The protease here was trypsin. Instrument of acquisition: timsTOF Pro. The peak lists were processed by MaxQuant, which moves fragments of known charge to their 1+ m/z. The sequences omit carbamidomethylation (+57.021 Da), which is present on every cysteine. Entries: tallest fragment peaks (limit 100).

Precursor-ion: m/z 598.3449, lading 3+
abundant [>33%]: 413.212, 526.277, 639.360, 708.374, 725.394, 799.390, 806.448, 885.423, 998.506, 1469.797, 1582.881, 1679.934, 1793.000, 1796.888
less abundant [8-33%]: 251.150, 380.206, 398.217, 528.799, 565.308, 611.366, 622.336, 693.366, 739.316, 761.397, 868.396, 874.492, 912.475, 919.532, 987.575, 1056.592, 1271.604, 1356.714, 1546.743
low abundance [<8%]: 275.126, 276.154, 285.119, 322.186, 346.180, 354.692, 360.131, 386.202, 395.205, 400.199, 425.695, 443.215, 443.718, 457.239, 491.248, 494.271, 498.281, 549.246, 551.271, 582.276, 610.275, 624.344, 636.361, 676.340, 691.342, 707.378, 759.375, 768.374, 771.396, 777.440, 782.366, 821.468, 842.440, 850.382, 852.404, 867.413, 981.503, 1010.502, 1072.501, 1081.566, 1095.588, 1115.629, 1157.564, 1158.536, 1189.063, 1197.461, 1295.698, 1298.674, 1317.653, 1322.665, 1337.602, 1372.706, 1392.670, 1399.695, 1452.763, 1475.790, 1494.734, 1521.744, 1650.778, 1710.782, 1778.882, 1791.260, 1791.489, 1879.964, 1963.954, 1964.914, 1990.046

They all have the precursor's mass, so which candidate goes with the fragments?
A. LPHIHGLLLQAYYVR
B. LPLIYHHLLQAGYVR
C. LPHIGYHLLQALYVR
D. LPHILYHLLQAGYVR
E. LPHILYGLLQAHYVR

Option B: LPLIYHHLLQAGYVR. How many b and y ions does each candidate match? 2 for A, 13 for B, 2 for C, 11 for D and 4 for E.

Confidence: almost certain
Peak assignments: 494.271 (y4), 528.799 (y9++), 551.271 (int. IYHH), 565.308 (y5), 624.344 (int. PLIYH), 676.340 (y6-NH3), 693.366 (y6), 806.448 (y7), 874.492 (b7), 919.532 (y8), 987.575 (b8), 1056.592 (y9), 1356.714 (y11), 1452.763 (y12-NH3), 1469.797 (y12), 1582.881 (y13), 1679.934 (y14)